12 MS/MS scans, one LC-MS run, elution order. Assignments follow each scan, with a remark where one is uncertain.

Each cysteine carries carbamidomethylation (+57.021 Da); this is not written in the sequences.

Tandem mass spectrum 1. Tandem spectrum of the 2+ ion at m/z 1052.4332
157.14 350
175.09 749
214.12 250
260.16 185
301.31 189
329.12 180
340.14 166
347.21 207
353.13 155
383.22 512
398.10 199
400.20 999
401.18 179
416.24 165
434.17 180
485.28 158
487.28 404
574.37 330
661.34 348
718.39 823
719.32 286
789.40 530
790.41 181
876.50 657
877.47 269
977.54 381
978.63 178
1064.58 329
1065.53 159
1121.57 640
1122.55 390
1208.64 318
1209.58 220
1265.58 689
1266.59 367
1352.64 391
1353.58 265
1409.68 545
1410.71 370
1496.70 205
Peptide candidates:
1. SSGN[+0.9840]SSSSGSGSGSTSAGSSSPGAR 0.90
Peak assignments:
b2-H2O or y1-H2O 157.14
b2 or y1 175.09
b3-H2O 214.12
b4-H2O 329.12
b4 347.21
y4-NH3 383.22
y4 400.20
y4 M+1 401.18
b5-H2O 416.24
b5 434.17
y5 487.28
y6 574.37
y7 661.34
y8 718.39
y8 M+1 719.32
y9 789.40
y9 M+1 790.41
y10 876.50
y10 M+1 877.47
y11 977.54
y11 M+1 978.63
y12 1064.58
y12 M+1 1065.53
y13 1121.57
y13 M+1 1122.55
y14 1208.64
y14 M+1 1209.58
y15 1265.58
y15 M+1 1266.59
y16 1352.64
y16 M+1 1353.58
y17 1409.68
y17 M+1 1410.71
y18 1496.70

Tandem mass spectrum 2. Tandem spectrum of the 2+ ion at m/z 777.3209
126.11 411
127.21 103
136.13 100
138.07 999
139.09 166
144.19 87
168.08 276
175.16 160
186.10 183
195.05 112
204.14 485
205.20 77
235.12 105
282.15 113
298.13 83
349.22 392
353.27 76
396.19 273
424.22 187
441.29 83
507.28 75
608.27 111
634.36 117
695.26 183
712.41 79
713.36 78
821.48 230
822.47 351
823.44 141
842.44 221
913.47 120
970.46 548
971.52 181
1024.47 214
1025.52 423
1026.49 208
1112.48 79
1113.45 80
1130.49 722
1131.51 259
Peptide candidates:
1. AASGHCGAFSGSDSSR 0.99
Peak assignments:
y1 175.16
y3 349.22
a5 396.19
b5 424.22
y6 608.27
y12++ 634.36
y7 695.26
b8 712.41
y8 842.44
y9 913.47
y10 970.46
y10 M+1 971.52
y11-H2O 1112.48
y11-NH3 1113.45
y11 1130.49
y11 M+1 1131.51

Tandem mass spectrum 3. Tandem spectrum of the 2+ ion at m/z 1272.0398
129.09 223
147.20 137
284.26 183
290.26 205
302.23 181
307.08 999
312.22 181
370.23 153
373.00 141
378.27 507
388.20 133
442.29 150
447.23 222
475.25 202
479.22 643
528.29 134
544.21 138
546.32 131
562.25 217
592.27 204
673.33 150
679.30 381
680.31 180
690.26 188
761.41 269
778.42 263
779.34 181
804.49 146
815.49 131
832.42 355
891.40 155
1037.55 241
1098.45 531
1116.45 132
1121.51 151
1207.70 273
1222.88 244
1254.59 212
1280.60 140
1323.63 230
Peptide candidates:
1. CKPCPVAQSAM[+15.9949]VCGSDGHSYTSK 0.25
2. EGGSGSPSFSSPMDIFDM[+15.9949]FFGGGGR via the M+1 peak 0.15
More than one sequence is compatible with the scan.
Peak assignments for the leading candidate:
y1-H2O 129.09
y1 147.20
b4-H2O 528.29
b4 546.32
b12++ 673.33
y7-H2O 761.41
y12-NH3 1280.60

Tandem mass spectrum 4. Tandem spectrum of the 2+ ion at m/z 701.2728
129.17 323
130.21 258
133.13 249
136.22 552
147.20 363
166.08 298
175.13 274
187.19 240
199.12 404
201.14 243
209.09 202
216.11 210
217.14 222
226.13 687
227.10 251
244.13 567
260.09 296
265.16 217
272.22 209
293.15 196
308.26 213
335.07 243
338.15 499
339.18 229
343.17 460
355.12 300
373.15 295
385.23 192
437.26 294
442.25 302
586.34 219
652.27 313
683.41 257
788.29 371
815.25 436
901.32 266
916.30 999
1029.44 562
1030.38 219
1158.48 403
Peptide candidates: no peptide assigned

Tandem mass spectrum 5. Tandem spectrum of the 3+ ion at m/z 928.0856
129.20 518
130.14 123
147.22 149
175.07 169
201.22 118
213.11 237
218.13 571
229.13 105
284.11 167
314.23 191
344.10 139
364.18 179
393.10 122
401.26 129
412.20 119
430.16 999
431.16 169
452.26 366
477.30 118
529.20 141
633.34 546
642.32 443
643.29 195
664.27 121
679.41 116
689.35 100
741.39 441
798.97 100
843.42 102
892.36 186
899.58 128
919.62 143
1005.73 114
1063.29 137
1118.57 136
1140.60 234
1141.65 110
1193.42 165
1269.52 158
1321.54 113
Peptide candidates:
1. IDDPTDSKPEDWDKPEHIPDPDAK + a sodium ion in place of a proton (+21.982 Da) (site open) 0.40
Peak assignments:
y1-H2O 129.20
y1 147.22
y2 218.13
b2 229.13
b3 344.10
y4-H2O 412.20
y4 430.16
y4 M+1 431.16
y6 642.32
y6 M+1 643.29
y8 892.36
y18++ 1063.29
y10 1118.57

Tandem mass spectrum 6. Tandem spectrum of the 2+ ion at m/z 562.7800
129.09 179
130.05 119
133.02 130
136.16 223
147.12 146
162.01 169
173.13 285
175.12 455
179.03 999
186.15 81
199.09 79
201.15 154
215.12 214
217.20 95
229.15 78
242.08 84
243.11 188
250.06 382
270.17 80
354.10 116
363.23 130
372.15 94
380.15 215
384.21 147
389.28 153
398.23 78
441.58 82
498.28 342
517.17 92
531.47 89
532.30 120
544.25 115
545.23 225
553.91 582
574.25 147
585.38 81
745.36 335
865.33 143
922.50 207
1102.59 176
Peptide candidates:
1. EIDGGLETLR with a sodium ion in place of a proton (+21.982 Da) (unlocalised) 0.90
Peak assignments:
y1 175.12
a2 215.12
b2 243.11
y2-H2O 270.17
y3-NH3 372.15
b3 380.15
y3 389.28
y9++ 498.28
p-H2O++ 553.91
y7 745.36
y8-NH3 865.33

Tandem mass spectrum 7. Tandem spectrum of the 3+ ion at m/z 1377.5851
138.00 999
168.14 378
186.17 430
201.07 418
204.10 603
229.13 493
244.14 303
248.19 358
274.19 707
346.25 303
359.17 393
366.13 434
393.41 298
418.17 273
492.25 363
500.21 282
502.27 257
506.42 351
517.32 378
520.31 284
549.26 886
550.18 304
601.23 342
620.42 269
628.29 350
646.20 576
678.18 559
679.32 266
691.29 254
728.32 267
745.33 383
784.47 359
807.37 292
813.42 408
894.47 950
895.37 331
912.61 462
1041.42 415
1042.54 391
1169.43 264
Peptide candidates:
1. VESSENVPSPTHPPVVINAADDDEDDDDQFSEEGDETK via the M+2 peak 0.90
Peak assignments:
a2 201.07
b2 229.13
y2 248.19
y4 492.25
y5 549.26
y5 M+1 550.18
b6-H2O 628.29
b6 646.20
y6 678.18
y6 M+1 679.32
y12-H2O++ 691.29
b7-NH3 728.32
b7 745.33
y7 807.37
y8 894.47
y8 M+1 895.37
y9 1041.42
y10 1169.43

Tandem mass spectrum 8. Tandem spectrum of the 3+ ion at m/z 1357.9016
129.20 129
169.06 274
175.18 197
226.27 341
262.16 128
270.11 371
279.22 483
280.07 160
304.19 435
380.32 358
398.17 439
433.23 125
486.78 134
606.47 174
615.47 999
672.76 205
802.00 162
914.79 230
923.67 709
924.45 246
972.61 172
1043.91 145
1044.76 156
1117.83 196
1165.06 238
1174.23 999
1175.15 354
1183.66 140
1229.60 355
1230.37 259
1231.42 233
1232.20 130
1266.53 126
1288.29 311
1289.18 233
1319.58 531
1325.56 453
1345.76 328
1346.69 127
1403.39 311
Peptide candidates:
1. KPATPAEDDEDDDIDLFGS[+79.9663]DNEEEDKEAAQLREER 0.90
Peak assignments:
y1 175.18
b2 226.27
b3-H2O 279.22
y2 304.19
b4-H2O 380.32
b4 398.17
y3 433.23
y8++ 486.78
y10++ 615.47
y11++ 672.76
y13++ 802.00
y15++ 923.67
y8 972.61
y18-H3PO4++ or y26-H2O+++ 1043.91
y19-H3PO4++ 1117.83
y20-H3PO4++ 1174.23
y10 1229.60
b12-H2O 1266.53
y22-H3PO4++ 1288.29
p-H3PO4+++ 1325.56
y23-H3PO4++ 1345.76
y24-H3PO4++ 1403.39

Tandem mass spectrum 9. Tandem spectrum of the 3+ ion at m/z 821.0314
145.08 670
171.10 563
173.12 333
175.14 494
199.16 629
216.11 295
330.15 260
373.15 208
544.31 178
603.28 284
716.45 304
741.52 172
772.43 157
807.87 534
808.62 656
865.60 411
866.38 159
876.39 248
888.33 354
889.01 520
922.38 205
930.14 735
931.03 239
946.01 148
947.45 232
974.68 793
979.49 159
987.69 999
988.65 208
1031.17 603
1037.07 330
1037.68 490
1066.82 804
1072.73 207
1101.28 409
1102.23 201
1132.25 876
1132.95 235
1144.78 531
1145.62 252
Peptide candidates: no peptide assigned

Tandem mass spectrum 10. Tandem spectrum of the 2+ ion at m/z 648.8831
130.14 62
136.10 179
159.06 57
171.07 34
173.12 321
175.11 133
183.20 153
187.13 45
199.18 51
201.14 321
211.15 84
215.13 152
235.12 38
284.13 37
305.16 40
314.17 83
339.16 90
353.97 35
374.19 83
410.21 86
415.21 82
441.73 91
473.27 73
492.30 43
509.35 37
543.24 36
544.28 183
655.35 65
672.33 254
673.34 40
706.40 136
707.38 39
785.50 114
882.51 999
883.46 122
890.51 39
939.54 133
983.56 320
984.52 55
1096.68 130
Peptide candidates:
1. SLITPLQAVAQR 0.99
Peak assignments:
a2 173.12
y1 175.11
b2-H2O 183.20
b2 201.14
b3 314.17
y3 374.19
b4 415.21
y8++ 441.73
y4 473.27
y9++ 492.30
y5 544.28
y6-NH3 655.35
y6 672.33
y6 M+1 673.34
y7 785.50
y8 882.51
y8 M+1 883.46
y9 983.56
y9 M+1 984.52
y10 1096.68

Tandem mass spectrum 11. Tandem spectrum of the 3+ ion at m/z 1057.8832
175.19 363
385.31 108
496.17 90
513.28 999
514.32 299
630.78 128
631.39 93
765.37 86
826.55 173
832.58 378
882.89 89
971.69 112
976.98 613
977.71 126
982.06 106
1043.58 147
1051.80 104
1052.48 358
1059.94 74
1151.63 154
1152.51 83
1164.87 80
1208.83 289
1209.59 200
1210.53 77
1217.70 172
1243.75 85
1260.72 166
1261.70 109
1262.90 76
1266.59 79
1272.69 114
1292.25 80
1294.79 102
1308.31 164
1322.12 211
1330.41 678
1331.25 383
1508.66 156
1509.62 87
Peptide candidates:
1. KDGNASGTTLLEALDCILPPTRPTDKPLR with a sodium ion in place of a proton (+21.982 Da) (unlocalised) 0.40
Peak assignments:
y1 175.19
y3 385.31
y4 513.28
y4 M+1 514.32
y7 826.55
y14++ or b9 832.58
b17-H2O++ or b17-NH3++ 882.89
y27+++ 976.98
y17++ 982.06
b22-H2O++ 1164.87
y11-NH3 1260.72
y11-NH3 M+1 1261.70
b24++ 1272.69
b25++ 1330.41
b15 1508.66
b15 M+1 1509.62

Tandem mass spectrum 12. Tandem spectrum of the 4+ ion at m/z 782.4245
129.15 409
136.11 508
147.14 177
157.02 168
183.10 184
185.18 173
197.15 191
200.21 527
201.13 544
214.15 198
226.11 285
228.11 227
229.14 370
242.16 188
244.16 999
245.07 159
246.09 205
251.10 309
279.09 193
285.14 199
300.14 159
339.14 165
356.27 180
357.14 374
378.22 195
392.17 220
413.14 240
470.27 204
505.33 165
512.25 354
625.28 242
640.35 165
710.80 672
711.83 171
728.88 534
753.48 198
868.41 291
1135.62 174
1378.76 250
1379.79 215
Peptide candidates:
1. NLQLDYVDLYLIHFPVSVKPGEEVIPK via the M+1 peak 0.60
2. N[+0.9840]LQLDYVDLYLIHFPVSVKPGEEVIPK 0.15
Deamidation and a 13C precursor both add about 1 Da.
Peak assignments for the leading candidate:
y1-H2O 129.15
Imm-Y 136.11
y1 147.14
a2 200.21
y2-H2O 226.11
b2 228.11
y4++ 229.14
y2 244.16
b3-NH3 or y3-H2O 339.14
b3 356.27
y3 357.14
y7-H2O or b19+++ 753.48
y8 868.41
y13 1378.76
y13 M+1 1379.79

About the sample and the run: Material from Homo sapiens was analysed. The sample: run type: fraction series; strain: HCCLM3; material: cultured cells; health: hepatocellular carcinoma; medium: DMEM with 10% fetal bovine serum; extract: whole-cell lysate tryptic peptides, high-pH reversed-phase fractionated; fraction: 1. enzyme=trypsin. The instrument in this experiment was Q Exactive HF; ions were fragmented by HCD. MS2 resolution: low (0.5 m/z tolerance).